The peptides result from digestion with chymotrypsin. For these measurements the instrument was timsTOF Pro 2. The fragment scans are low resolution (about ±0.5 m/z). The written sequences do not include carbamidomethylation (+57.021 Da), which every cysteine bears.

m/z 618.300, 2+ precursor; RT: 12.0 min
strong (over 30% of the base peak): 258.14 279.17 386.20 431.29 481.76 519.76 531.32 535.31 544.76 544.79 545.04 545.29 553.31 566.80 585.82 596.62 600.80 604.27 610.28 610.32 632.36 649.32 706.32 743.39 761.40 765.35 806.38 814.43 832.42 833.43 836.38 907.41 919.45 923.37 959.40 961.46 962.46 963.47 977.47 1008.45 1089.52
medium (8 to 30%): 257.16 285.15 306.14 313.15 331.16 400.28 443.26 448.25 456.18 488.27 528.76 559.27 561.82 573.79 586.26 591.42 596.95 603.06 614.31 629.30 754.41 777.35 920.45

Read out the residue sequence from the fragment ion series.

Since the precursor at m/z 618.300 has charge 2+, its neutral mass is 1234.585 Da.

y ions in order from the C-terminus, measured from water plus a proton (19.018):
y ion 604.27: +585.25 = a gap, left open
y ion 836.38: +232.11 = perhaps M + T (order unknown)
y ion 923.37: +86.99 = S
Last y ion to MH+: 312.22 = a mass that would fit R + R

From a start of one proton (1.007), the b ions read from the N-terminal end:
b ion 313.15: +312.14 = a mass that would fit R + R
b ion 400.28: +87.13 = S
b ion 531.32: +131.04 = M
b ion 632.36: +101.04 = T
b ion 761.40: +129.04 = E
b ion 832.42: +71.02 = A
b ion 961.46: +129.04 = E
b ion 1089.52: +128.06 = K/Q
Delta mass, final b ion to full peptide (MH+ minus water): 128.06 = K/Q

Combined: <312.14>SMTEAE(K/Q)(K/Q). These steps give only the mass of each gap.

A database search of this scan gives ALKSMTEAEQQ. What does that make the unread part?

312.14 = ALK (calculated 312.216)
Calculated mass 1234.586 Da; observed 1234.585 Da.

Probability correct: 0.99
Ions assigned:
604.27,y_5
836.38,y_7
923.37,y_8
313.15,b_3
400.28,b_4
531.32,b_5
632.36,b_6
761.40,b_7
832.42,b_8
961.46,b_9
1089.52,b_10
257.16,y_2-18
586.26,y_5-18
573.79,y_10-18^2
614.31,b_6-18
743.39,b_7-18
814.43,b_8-18
285.15,a_3
962.46,b_9 iso1